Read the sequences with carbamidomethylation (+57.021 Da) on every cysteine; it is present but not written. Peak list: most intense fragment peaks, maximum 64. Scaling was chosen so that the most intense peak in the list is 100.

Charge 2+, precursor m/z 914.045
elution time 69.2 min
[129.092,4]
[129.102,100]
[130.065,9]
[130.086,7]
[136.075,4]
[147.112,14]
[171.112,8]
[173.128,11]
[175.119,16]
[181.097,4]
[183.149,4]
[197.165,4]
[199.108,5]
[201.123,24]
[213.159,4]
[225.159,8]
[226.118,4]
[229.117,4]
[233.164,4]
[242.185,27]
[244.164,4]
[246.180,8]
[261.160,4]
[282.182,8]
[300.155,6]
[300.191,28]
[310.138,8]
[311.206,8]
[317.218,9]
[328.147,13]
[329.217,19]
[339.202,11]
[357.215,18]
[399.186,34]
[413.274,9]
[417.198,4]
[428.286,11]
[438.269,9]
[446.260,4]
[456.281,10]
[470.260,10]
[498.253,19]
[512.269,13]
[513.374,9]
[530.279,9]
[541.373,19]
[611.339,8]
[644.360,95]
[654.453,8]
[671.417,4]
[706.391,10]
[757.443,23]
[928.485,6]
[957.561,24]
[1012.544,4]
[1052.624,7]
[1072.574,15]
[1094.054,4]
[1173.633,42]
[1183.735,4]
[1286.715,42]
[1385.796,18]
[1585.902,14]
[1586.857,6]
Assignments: 129.102 y1-18; 130.086 y1-17; 147.112 y1; 171.112 internal AV; 173.128 internal SL-28; 181.097 internal PT-18; 199.108 internal PT; 201.123 internal SL; 213.159 internal LV; 225.159 b2-17; 242.185 b2; 246.180 y2; 300.155 internal EAV; 300.191 y3-17; 310.138 internal PTE-18; 311.206 b3-18; 317.218 y3; 328.147 internal PTE; 329.217 b3; 399.186 internal PTEA; 413.274 internal SLVI; 417.198 internal ITDS; 428.286 internal KSLV; 446.260 y4; 498.253 internal PTEAV; 513.374 a5; 530.279 y5-17; 541.373 b5; 644.360 y6; 654.453 b6; 757.443 y7; 957.561 b9; 1052.624 b10-18; 1173.633 y11; 1183.735 b11; 1286.715 y12; 1385.796 y13; 1585.902 y15
Best candidate: LKSLVITDSILPTEAVK
How sure: high
PTMs: none; Theoretical neutral mass: 1826.0765 Da; Explained intensity: 78%; Bond coverage: 12 of 16; Source protein: Ribose-phosphate pyrophosphokinase (prs, N0BFL2); Protein positions: 263-279

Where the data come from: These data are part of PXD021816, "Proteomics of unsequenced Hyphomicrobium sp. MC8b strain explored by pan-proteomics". Source organism: Hyphomicrobium sp. MC8b. The sample: strain: MC8b; material: cells; medium: mineral minimal medium; time: exponential phase; genome: PRJEB40967. Proteolysis was carried out with trypsin. Instrument used: Q Exactive HF.